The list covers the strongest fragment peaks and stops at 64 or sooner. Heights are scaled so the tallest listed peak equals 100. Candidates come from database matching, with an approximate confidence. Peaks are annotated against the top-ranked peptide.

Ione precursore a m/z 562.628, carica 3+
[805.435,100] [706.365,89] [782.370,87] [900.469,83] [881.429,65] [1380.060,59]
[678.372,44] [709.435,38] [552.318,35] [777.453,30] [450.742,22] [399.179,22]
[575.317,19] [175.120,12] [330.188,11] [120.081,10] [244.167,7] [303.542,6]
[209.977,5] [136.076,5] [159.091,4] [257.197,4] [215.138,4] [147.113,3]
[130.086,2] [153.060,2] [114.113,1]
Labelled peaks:
  175.120 y1+ +R
  552.318 y4+ +ITY
  782.370 y6+ +DD
  881.429 y7+ +V
  399.179 b3+ +C(pyrocam)VR
  706.365 b6+ +PPL
  805.435 b7+ +V
  678.372 a6+
  215.138 internal IT
  136.076 imm Y
Candidate: C(pyrocam)VRPPLVVDDITYR [0.40]
Precursor neutral mass: 1684.862 Da

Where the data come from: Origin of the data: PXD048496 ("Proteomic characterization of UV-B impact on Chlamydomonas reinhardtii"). The sample was prepared from Chlamydomonas reinhardtii. The study examines how UV-B exposure changes the proteome of the green alga Chlamydomonas reinhardtii, with attention to photoprotection and light-harvesting complex proteins. Cells were exposed to UV-B or kept under a UV-B-blocking filter, both under dim white light, for 16 h, in three biological replicates each. Sample details: material: cells, membrane-enriched pellet; treatment: control (UV-B blocked); time: 16 h; medium: High Salt Medium. The protein sample was treated with trypsin for digestion. Instrument of acquisition: Q Exactive HF.